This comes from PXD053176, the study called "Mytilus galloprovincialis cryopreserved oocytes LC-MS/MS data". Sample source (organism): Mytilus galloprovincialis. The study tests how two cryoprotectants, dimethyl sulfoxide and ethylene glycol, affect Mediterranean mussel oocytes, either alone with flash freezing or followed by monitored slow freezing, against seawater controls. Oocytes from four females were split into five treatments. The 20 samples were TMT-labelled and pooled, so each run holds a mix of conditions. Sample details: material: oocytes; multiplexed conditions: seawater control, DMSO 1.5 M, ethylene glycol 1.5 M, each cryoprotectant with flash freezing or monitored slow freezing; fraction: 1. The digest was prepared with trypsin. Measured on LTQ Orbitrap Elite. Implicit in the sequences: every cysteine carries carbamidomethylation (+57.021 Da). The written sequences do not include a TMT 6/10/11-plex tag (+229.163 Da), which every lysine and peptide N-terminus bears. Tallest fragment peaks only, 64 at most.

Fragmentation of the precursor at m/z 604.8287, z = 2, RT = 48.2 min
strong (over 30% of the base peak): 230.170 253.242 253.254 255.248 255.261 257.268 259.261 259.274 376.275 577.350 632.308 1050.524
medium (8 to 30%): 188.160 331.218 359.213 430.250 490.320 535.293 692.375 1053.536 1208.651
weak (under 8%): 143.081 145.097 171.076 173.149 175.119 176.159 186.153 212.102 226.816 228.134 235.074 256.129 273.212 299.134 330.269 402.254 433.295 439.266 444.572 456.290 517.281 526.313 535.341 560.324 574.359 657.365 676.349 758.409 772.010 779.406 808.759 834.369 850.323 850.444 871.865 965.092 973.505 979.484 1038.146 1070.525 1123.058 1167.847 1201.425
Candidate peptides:
1) EASN[+0.9840]SNK - almost certain, 99%
Monoisotopic mass: 1207.6450 Da
Mass error: -1.8 ppm
Intensity explained: 30%
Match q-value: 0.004
Protein: Delta-1-pyrroline-5-carboxylate synthase (MGAL_10B091555, A0A8B6DT57)
Residues the ladder does not order: none
Peak assignments: 230.170 = whole tag; 331.218 = a1; 359.213 = b1; 376.275 = y1; 402.254 = a2; 430.250 = b2; 490.320 = y2; 517.281 = b3; 560.324 = y3-NH3; 577.350 = y3; 632.308 = b4; 692.375 = y4; 779.406 = y5; 850.444 = y6; 1208.651 = precursor